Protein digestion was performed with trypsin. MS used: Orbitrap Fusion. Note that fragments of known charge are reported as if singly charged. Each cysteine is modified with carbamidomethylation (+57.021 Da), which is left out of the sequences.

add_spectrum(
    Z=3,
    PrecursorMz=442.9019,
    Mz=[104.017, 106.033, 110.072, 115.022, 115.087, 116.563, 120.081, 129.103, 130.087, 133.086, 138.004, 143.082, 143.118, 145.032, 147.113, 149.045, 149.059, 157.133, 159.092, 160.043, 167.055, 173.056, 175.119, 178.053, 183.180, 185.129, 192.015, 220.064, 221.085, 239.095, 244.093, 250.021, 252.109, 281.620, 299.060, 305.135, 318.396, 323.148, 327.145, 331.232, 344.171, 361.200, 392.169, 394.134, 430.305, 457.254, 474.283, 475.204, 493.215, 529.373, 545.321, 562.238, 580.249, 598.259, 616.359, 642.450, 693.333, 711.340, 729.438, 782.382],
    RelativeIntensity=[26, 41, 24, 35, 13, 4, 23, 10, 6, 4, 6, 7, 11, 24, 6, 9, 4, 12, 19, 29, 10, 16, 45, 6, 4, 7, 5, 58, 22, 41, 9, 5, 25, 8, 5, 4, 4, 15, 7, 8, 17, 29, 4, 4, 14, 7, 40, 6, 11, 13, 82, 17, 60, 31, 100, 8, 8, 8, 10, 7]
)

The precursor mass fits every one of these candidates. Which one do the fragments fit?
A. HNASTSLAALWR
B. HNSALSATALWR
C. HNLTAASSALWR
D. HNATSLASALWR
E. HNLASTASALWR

A fits best.

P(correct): 0.99
Ion assignments:
110.072: imm(H)
115.087: int(AA-CO)
143.082: int(AA)
157.133: int(LA-CO)
159.092: imm(W)
175.119: y1
185.129: int(LA)
252.109: b2
305.135: b3-H2O
323.148: b3
344.171: y2-NH3
361.200: y2
392.169: b4-H2O
457.254: y3-NH3
474.283: y3
493.215: b5-H2O
545.321: y4
580.249: b6-H2O
598.259: b6
616.359: y5
693.333: b7-H2O
711.340: b7
729.438: y6
782.382: b8